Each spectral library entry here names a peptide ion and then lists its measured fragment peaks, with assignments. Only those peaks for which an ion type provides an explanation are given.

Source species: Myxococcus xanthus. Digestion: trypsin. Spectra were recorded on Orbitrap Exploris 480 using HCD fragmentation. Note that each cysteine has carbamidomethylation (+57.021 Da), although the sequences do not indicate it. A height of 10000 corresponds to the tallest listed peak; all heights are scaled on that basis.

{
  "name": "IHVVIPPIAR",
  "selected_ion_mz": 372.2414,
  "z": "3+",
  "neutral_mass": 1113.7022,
  "ms2": {"251.151": [2825, "b2+"], "277.176": [3091, "y5++"], "282.181": [159, "int PIA"], "330.219": [158, "b6++"], "336.203": [577, "int HVV"], "342.216": [303, "y3-NH3+"], "350.219": [4939, "b3+"], "359.242": [1323, "y3+"], "421.294": [619, "a4+"], "439.267": [724, "y4-NH3+"], "449.288": [4783, "b4+"], "456.293": [10000, "y4+"], "534.378": [540, "a5+"], "553.345": [2615, "y5+"], "562.371": [2781, "b5+"]}
}
Match probability: 0.99

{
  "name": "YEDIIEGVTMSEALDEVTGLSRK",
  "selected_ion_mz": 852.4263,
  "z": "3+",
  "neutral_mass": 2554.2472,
  "ms2": {"265.118": [4919, "a2+"], "272.171": [745, "y5-NH3++"], "293.113": [3624, "b2+"], "408.140": [10000, "b3+"], "471.247": [769, "int EDII"], "493.230": [3079, "a4+"], "521.225": [2534, "b4+"], "560.359": [908, "y5+"], "661.408": [2044, "y6+"], "760.471": [727, "y7+"], "768.398": [914, "y14++"], "818.907": [3136, "y15++"], "868.450": [1036, "y16++"], "889.500": [1686, "y8+"], "896.959": [6046, "y17++"], "952.482": [1442, "y18-H2O++"], "961.478": [6544, "y18++"], "1004.550": [1435, "y9+"], "1018.022": [8176, "y19++"], "1074.577": [1312, "y20++"], "1117.635": [1035, "y10+"], "1132.088": [3403, "y21++"], "1188.660": [1509, "y11+"], "1317.704": [1246, "y12+"], "1404.739": [1997, "y13+"], "1535.798": [854, "y14+"], "1636.839": [1315, "y15+"]}
}
Match probability: 0.99

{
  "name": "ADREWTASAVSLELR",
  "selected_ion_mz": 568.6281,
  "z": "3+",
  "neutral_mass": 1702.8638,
  "ms2": {"288.136": [523, "int WT"], "288.203": [1892, "y2+"], "417.247": [1736, "y3+"], "450.205": [901, "b8-H2O++"], "459.214": [455, "b8++"], "472.217": [769, "b4+"], "485.726": [634, "b9-H2O++"], "530.336": [1892, "y4+"], "617.362": [10000, "y5+"], "658.307": [614, "b5+"], "716.432": [4443, "y6+"], "741.327": [740, "b6-H2O+"], "759.339": [1058, "b6+"], "787.472": [1648, "y7+"], "830.382": [1317, "b7+"], "874.501": [2583, "y8+"], "899.398": [1539, "b8-H2O+"], "917.409": [1251, "b8+"], "945.545": [542, "y9+"], "960.459": [956, "a9+"], "988.449": [3318, "b9+"]}
}
Match probability: 0.99

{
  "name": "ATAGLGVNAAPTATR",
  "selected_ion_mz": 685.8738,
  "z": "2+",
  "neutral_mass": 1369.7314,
  "ms2": {"283.141": [766, "b4-H2O+"], "299.171": [406, "int AGLG"], "301.151": [2217, "b4+"], "343.198": [578, "int TAGL"], "386.241": [1702, "a5+"], "396.228": [1047, "b5-H2O+"], "414.235": [750, "b5+"], "453.245": [1013, "b6-H2O+"], "471.255": [765, "b6+"], "545.305": [4934, "y5+"], "552.316": [715, "b7-H2O+"], "616.343": [2919, "y6+"], "667.348": [1685, "b8-NH3+"], "784.390": [361, "y8-NH3+"], "801.422": [7912, "y8+"], "900.493": [2594, "y9+"], "940.486": [550, "y10-NH3+"], "957.512": [10000, "y10+"], "1070.604": [845, "y11+"], "1127.625": [1088, "y12+"], "1198.667": [755, "y13+"]}
}
Match probability: 0.99

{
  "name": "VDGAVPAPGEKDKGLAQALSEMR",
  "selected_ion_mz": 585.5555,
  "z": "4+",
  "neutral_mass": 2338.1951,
  "ms2": {"272.124": [1566, "b3+"], "306.159": [1722, "y2+"], "315.167": [1296, "a4+"], "325.147": [1154, "b4-H2O+"], "343.160": [2771, "b4+"], "522.234": [1433, "y4+"], "577.301": [6362, "y16+++"], "600.982": [760, "y17+++"], "633.331": [6983, "y18+++"], "635.316": [1686, "y5+"], "666.354": [2290, "y19+++"], "706.357": [1834, "y6+"], "709.034": [435, "y21+++"], "709.372": [1057, "b15-NH3++"], "747.386": [698, "y22+++"], "834.417": [1144, "y7+"], "856.926": [521, "y16-NH3++"], "865.448": [7609, "y16++"], "900.968": [1656, "y17++"], "905.450": [1015, "y8+"], "949.492": [10000, "y18++"], "1075.553": [941, "y10+"]}
}
Match probability: 0.99